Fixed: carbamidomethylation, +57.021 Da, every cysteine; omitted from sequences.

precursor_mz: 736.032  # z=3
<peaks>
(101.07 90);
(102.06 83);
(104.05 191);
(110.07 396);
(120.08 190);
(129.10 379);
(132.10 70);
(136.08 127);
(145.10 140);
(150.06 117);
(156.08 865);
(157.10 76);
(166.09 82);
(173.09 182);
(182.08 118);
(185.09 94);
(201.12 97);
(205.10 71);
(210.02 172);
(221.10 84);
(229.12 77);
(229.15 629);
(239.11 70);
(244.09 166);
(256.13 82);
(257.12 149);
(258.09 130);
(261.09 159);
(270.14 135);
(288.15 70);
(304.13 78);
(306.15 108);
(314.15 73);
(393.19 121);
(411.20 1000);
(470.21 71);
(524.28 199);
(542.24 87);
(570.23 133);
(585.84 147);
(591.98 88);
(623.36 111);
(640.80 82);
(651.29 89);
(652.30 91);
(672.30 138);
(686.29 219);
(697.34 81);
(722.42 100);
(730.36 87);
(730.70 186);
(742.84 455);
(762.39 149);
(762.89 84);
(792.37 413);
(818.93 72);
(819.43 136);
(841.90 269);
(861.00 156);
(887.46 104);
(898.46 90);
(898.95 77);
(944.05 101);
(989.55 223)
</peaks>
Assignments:
* 102.06 = imm. E
* 104.05 = imm. M
* 110.07 = imm. H
* 145.10 = a2
* 156.08 = y1
* 173.09 = b2
* 201.12 = internal IS
* 239.11 = y2-H2O
* 256.13 = internal PGT
* 257.12 = y2
* 261.09 = internal ME
* 304.13 = b3
* 314.15 = y3
* 393.19 = y4-H2O
* 411.20 = y4
* 524.28 = y5
* 542.24 = a5
* 570.23 = b5
* 623.36 = y6
* 686.29 = b12^2
* 722.42 = y7
* 730.36 = prec-NH3^3
* 730.70 = prec-NH3^3 isotope
* 742.84 = b13^2
* 762.39 = y14^2
* 792.37 = b14^2
* 818.93 = y15^2
* 819.43 = y15^2 isotope
* 841.90 = b15^2
* 887.46 = y16^2
Suggested sequence: TAMEHISRNNGCLVVLPGTH
Reliability: 0.99
Mods: only the fixed ones; Elemental formula: C92H152N30O29S2; Monoisotopic mass: 2205.0783 Da; Bond coverage: 13 of 19; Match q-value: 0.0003; Protein match: Phytanoyl-CoA dioxygenase, peroxisomal (PHYH, O14832); Position in protein: 194-213; Species: Homo sapiens; Measured neutral mass: 2205.074 Da

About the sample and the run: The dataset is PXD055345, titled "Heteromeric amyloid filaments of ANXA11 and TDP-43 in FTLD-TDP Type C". Species of origin: Homo sapiens. Experimental condition: material: prefrontal cortex, sarkosyl-insoluble filament extract; clinical group: FTLD-TDP type C; extract: sarkosyl-insoluble, chymotrypsin digest; fraction: 1. Protein cleavage by chymotrypsin. Setup: Q Exactive Plus, HCD.